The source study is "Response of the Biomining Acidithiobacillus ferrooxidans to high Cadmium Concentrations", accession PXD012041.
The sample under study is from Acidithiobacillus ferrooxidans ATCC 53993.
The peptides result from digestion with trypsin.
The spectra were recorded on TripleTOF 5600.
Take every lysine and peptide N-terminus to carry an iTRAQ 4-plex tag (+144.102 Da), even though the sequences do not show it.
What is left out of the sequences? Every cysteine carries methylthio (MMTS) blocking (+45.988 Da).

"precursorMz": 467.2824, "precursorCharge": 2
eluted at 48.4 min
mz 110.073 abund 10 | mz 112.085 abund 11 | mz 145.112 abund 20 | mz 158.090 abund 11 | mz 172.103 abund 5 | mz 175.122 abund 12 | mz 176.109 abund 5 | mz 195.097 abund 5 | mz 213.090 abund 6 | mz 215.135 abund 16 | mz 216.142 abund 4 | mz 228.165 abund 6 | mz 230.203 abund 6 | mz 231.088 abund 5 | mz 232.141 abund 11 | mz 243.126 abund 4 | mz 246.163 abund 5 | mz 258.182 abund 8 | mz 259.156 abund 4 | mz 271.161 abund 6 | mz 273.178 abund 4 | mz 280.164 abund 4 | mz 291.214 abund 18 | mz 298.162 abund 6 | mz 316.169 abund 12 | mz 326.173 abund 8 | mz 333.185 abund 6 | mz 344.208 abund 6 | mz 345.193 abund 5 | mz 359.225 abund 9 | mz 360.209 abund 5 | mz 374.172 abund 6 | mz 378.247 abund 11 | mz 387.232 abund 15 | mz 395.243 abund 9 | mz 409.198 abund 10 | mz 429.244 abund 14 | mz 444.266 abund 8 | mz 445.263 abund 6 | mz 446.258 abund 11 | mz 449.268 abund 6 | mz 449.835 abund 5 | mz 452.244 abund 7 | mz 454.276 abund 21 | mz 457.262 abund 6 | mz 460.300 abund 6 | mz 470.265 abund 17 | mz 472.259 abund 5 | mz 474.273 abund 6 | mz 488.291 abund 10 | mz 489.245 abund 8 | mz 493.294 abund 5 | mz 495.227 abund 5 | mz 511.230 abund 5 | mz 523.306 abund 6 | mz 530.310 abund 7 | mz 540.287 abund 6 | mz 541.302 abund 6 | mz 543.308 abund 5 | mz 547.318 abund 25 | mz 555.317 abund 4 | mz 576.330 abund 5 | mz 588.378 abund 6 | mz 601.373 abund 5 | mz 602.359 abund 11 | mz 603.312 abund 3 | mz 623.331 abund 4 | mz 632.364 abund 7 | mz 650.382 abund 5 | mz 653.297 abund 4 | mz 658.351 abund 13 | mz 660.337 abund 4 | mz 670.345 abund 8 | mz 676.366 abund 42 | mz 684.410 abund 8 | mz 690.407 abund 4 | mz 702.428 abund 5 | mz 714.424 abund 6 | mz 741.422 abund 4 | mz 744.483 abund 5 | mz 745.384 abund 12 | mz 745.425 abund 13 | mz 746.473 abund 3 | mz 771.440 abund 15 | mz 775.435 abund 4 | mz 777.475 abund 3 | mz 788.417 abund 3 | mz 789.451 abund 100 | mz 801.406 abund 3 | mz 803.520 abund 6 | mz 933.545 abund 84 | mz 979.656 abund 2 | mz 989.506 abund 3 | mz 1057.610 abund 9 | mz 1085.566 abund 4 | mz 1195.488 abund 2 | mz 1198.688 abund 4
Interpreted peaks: 158.090 = y1-NH3, 175.122 = y1, 230.203 = a1, 232.141 = y2, 333.185 = y3, 387.232 = b2, 429.244 = y4-NH3, 470.265 = b3-H2O, 488.291 = b3, 547.318 = y5, 601.373 = b4, 658.351 = y6-H2O, 676.366 = y6, 684.410 = b5-H2O, 702.428 = b5, 741.422 = b6-H2O
Putative peptide: LETLTGR, probability 99%
Error: +9.6 ppm | Matched intensity: 22% | Bond coverage: 6 of 6 | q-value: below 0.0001 | Protein match: phosphoglucomutase (alpha-D-glucose-1,6-bisphosphate-dependent) (DN052_14245, Q5U754) | Protein positions: 530-536 | Neutral mass: 932.550 Da | Residues the ladder does not order: none